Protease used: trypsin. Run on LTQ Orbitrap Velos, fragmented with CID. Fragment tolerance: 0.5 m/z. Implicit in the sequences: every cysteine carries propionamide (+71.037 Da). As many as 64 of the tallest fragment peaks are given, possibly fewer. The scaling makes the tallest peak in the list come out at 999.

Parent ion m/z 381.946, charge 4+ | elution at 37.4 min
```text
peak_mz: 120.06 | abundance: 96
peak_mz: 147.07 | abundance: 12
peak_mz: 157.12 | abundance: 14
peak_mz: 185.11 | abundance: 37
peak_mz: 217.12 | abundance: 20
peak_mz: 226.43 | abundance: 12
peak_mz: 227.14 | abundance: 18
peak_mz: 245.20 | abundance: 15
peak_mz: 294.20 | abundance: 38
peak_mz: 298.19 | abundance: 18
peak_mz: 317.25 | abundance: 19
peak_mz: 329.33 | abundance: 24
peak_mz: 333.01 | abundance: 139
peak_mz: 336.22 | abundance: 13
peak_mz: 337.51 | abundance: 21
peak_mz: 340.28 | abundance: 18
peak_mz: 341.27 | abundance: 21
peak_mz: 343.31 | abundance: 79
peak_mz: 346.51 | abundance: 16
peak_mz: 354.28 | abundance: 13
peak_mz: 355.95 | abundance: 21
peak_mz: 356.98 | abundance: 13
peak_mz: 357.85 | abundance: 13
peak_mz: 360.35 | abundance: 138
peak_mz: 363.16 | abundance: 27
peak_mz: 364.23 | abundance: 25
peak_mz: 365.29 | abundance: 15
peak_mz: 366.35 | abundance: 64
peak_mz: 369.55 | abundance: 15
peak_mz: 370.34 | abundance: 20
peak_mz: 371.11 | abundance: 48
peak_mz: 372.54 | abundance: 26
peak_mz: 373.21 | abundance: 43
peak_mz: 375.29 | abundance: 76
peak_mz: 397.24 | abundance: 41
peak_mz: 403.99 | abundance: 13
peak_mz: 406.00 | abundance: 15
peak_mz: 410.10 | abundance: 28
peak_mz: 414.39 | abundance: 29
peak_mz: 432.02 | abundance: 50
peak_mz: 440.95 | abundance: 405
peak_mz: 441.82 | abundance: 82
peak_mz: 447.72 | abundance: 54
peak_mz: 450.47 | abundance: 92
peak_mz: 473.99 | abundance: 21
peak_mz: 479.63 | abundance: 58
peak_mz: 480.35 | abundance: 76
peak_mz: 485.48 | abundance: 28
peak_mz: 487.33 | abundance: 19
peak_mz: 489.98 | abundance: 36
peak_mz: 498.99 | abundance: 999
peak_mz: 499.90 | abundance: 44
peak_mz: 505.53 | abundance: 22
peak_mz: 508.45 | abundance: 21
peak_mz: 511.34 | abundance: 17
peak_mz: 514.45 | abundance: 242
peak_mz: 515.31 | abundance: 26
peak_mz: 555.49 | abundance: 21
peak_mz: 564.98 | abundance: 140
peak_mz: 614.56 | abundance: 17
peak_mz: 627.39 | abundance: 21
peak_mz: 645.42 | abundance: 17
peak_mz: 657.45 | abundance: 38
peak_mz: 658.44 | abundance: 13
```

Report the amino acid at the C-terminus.
That is lysine (K).

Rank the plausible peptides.
1. SPIVTFMGHVDHGK [confident, 99%]

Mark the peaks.
440.95  y8++
514.45  y9++
564.98  y10++
120.06  F immonium
375.29  y7++
397.24  b4
185.11  b2
341.27  y3
627.39  b6-H2O

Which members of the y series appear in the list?
y3, y7, y8, y9 and y10.

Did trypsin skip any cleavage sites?
No.

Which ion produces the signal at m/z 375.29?
m/z 375.29, ion y7++, the last 7 residues (GHVDHGK), charge 2+.

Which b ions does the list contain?
b2 and b4.